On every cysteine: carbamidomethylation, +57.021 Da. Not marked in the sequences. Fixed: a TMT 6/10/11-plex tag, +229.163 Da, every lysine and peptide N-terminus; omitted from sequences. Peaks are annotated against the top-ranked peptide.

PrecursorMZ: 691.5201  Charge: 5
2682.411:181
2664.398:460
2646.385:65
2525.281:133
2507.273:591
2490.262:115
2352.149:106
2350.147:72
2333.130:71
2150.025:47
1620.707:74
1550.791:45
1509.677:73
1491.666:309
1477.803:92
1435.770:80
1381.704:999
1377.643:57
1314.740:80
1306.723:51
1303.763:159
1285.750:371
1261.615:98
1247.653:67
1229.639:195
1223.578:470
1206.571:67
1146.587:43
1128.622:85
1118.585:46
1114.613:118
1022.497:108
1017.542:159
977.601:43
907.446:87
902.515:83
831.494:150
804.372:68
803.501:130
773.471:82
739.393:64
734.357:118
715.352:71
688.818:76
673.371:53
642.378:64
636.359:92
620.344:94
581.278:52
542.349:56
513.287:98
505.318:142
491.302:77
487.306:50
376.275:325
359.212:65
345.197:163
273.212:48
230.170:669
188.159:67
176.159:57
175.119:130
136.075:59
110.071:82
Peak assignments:
* 376.275 = y1
* 505.318 = y2
* 642.378 = y3
* 1314.740 = y7
* 1477.803 = y8
* 487.306 = y2-H2O
* 902.515 = b4-H3PO4
* 1017.542 = b5-H3PO4
* 1146.587 = b6-H3PO4
* 1261.615 = b7-H3PO4
* 688.818 = b8-H3PO4++
* 1491.666 = b9-H3PO4
* 1620.707 = b10-H3PO4
* 110.071 = imm(H)
* 136.075 = imm(Y)
* 230.170 = cleaved tag
Best hit: KMS(ph)DDEDDDEEEYGKEEHEK
ID confidence: almost certain, 99%
Monoisotopic mass: 3452.5626 Da; Error: +0.4 ppm; Bond coverage: 5 of 19; Order not shown by the fragments: K1-E12, G14-E17

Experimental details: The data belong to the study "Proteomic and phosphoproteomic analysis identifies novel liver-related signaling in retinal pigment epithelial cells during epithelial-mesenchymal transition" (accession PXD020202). This one is from Homo sapiens. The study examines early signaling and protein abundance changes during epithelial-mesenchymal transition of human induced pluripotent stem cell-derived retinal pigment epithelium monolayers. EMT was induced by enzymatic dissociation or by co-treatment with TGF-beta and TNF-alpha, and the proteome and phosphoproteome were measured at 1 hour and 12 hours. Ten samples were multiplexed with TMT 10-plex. The sample: strain: hiPSC-derived retinal pigment epithelium (from IMR-90 fibroblast iPSCs); material: cells. Proteolytic enzyme: trypsin. Instrument | Q Exactive. Charge deconvolution was applied to those fragments whose charge was readable.